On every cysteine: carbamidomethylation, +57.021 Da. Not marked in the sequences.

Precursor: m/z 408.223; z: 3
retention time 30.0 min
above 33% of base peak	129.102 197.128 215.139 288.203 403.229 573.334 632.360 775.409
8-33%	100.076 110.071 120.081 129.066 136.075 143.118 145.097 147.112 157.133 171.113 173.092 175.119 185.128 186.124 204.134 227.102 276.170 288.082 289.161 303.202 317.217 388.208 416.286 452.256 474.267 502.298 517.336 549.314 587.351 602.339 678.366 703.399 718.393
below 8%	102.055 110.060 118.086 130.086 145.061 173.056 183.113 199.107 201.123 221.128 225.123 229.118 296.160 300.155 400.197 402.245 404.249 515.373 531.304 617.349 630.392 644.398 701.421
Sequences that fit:
1. ATFKPEFINR (99%)
Elemental formula: C57H87N15O15
Intensity explained: 19%
Neutral mass: 1221.647 Da
Order taken from the database: A1-T2, P5-E6
Fragment annotation: Imm-E 102.055, Imm-F 120.081, a2 145.097, b2 173.092, y1 175.119, y2 289.161, y6^2+ 388.208, y3 402.245, y7^2+ 452.256, y4-18 531.304, y4 549.314, y6 775.409

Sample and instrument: Organisms in this study: Homo sapiens and Mycobacterium tuberculosis H37Rv. Conditions of this sample: material: exhaled breath condensate; extract: total protein, trypsin digest. Proteolysis: trypsin. Measurements were performed with Q Exactive HF-X as the instrument.